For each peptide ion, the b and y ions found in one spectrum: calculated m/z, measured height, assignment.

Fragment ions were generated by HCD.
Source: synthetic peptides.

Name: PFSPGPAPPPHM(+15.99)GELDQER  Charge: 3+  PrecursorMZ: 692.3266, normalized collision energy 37
175.119;274 [y1+], 245.128;999 [b2+], 304.162;49 [y2+], 332.160;552 [b3+], 429.213;77 [b4+], 432.220;555 [y3+], 486.235;88 [b5+], 547.247;103 [y4+], 565.748;132 [y9++], 583.287;54 [b6+],
614.275;207 [y10++], 615.292;70 [b12++], 654.325;169 [b7+], 660.331;144 [y5+], 662.801;651 [y11++], 711.328;997 [y12++], 751.377;34 [b8+], 789.374;40 [y6+], 795.372;28 [y14++], 823.883;72 [y15++],
846.395;407 [y7+], 872.410;51 [y16++], 993.431;151 [y8+], 1130.490;40 [y9+], 1227.542;148 [y10+], 1324.595;133 [y11+], 1421.648;127 [y12+]

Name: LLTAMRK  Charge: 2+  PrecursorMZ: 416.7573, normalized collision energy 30
147.113;162 [y1+], 227.175;142 [b2+], 253.149;6 [y4++], 303.673;104 [y5++], 328.223;14 [b3+], 343.705;8 [b6++], 360.215;83 [y6++], 434.254;65 [y3+], 505.292;165 [y4+], 606.339;999 [y5+],
719.423;168 [y6+]

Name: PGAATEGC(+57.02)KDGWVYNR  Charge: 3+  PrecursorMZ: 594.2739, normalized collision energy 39
155.081;999 [b2+], 175.119;463 [y1+], 226.119;838 [b3+], 289.162;189 [y2+], 297.156;215 [b4+], 398.203;42 [b5+], 452.225;607 [y3+], 494.214;28 [b10++], 519.262;83 [y8++], 527.246;44 [b6+],
551.294;542 [y4+], 599.277;64 [y9++], 627.788;110 [y10++], 692.309;65 [y11++], 737.373;177 [y5+], 742.833;63 [y12++], 744.298;28 [b8+], 778.352;77 [y13++], 794.394;940 [y6+], 813.870;24 [y14++],
842.381;90 [y15++], 909.421;646 [y7+], 1037.516;189 [y8+], 1197.547;76 [y9+], 1254.568;220 [y10+], 1383.611;66 [y11+], 1484.659;24 [y12+]

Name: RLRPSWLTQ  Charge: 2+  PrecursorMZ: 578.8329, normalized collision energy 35
147.076;999 [y1+], 248.124;872 [y2+], 305.693;140 [b5++], 398.732;251 [b6++], 426.294;179 [b3+], 455.275;477 [b7++], 505.798;559 [b8++], 731.372;126 [y6+], 1000.557;150 [y8+]

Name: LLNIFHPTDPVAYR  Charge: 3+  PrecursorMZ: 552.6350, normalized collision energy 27
175.119;17 [y1+], 227.175;181 [b2+], 303.174;31 [y5++], 338.182;5 [y2+], 341.218;73 [b3+], 409.219;28 [y3+], 454.302;6 [b4+], 459.738;58 [y8++], 508.288;11 [y4+], 526.282;5 [b9++],
528.267;114 [y9++], 601.801;120 [y10++], 605.341;211 [y5+], 658.343;95 [y11++], 715.365;999 [y12++], 720.367;19 [y6+], 738.430;14 [b6+], 771.907;282 [y13++], 821.415;25 [y7+], 918.468;408 [y8+],
1051.557;11 [b9+], 1055.527;48 [y9+], 1202.595;19 [y10+]

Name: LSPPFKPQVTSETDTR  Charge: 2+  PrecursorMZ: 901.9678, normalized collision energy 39
175.119;283 [y1+], 201.123;21 [b2+], 276.167;999 [y2+], 391.194;31 [y3+], 492.241;86 [y4+], 631.323;51 [y11++], 708.316;26 [y6+], 801.910;82 [y14++], 809.364;113 [y7+], 908.432;56 [y8+],
1036.491;26 [y9+], 1133.543;804 [y10+], 1261.638;61 [y11+], 1408.707;27 [y12+], 1505.759;109 [y13+]

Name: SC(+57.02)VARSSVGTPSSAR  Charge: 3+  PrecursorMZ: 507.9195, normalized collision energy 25
175.119;13 [y1+], 246.156;5 [y2+], 248.070;301 [b2+], 259.140;668 [y5++], 287.642;5 [b5++], 309.664;62 [y6++], 331.158;13 [b6++], 333.188;27 [y3+], 338.175;2 [y7++], 347.138;54 [b3+],
374.674;81 [b7++], 387.709;3 [y8++], 418.175;7 [b4+], 420.220;118 [y4+], 424.208;41 [b8++], 452.719;51 [b9++], 503.243;69 [b10++], 517.273;999 [y5+], 552.791;27 [y11++], 574.277;24 [b5+],
588.310;331 [y12++], 595.285;3 [b12++], 618.321;73 [y6+], 637.844;874 [y13++], 661.309;17 [b6+], 674.320;3 [b14++], 675.342;337 [y7+], 717.860;27 [y14++], 748.341;144 [b7+], 774.410;27 [y8+],
847.409;134 [b8+], 861.442;5 [y9+], 904.431;145 [b9+], 948.474;5 [y10+], 1005.478;187 [b10+]

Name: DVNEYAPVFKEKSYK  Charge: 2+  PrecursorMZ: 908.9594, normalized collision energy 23
147.113;31 [y1+], 215.103;54 [b2+], 310.176;80 [y2+], 329.146;163 [b3+], 397.208;156 [y3+], 458.188;368 [b4+], 525.303;127 [y4+], 563.319;39 [y9++], 598.837;59 [y10++], 621.251;172 [b5+],
654.346;87 [y5+], 680.369;134 [y11++], 692.289;293 [b6+], 744.890;105 [y12++], 782.441;80 [y6+], 801.912;538 [y13++], 835.907;193 [b14++], 851.446;336 [y14++], 929.509;112 [y7+], 1125.630;999 [y9+],
1196.667;400 [y10+], 1292.616;94 [b11+], 1359.731;233 [y11+], 1420.711;58 [b12+], 1488.773;47 [y12+]

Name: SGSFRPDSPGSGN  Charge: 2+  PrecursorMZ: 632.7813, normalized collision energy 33
133.061;585 [y1+], 145.061;206 [b2+], 190.082;366 [y2+], 232.093;100 [b3+], 277.114;160 [y3+], 334.136;35 [y4+], 374.175;5 [b7++], 379.161;17 [b4+], 417.691;57 [b8++], 431.188;749 [y5+],
443.704;13 [y9++], 466.217;63 [b9++], 494.728;127 [b10++], 518.221;117 [y6+], 535.262;490 [b5+], 538.244;90 [b11++], 566.755;49 [b12++], 632.315;40 [b6+], 730.300;101 [y8+], 747.342;698 [b7+],
834.374;999 [b8+], 886.401;83 [y9+], 931.427;26 [b9+], 988.448;394 [b10+], 1033.470;42 [y10+], 1075.480;308 [b11+], 1120.502;34 [y11+], 1132.502;245 [b12+], 1177.523;8 [y12+]

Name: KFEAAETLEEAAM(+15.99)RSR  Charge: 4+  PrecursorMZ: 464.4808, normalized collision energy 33
175.119;436 [y1+], 262.151;66 [y2+], 276.171;37 [b2+], 283.147;21 [y4++], 318.666;62 [y5++], 338.669;10 [b6++], 354.185;203 [y6++], 360.182;18 [y9+++], 389.193;32 [b7++], 405.213;77 [b3+],
418.252;24 [y3+], 418.706;412 [y7++], 476.250;176 [b4+], 483.227;999 [y8++], 539.769;345 [y9++], 547.287;254 [b5+], 565.287;18 [y4+], 590.293;239 [y10++], 645.814;39 [b12++], 654.814;39 [y11++],
676.330;149 [b6+], 690.333;23 [y12++], 707.362;14 [y6+], 777.378;101 [b7+]

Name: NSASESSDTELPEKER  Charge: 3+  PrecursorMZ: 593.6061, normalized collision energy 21
175.119;29 [y1+], 202.082;409 [b2+], 273.119;186 [b3+], 329.680;31 [y5++], 360.151;55 [b4+], 558.780;26 [y9++], 602.296;106 [y10++], 645.812;285 [y11++], 658.352;34 [y5+], 710.334;218 [y12++],
753.850;999 [y13++], 789.368;873 [y14++], 832.884;60 [y15++]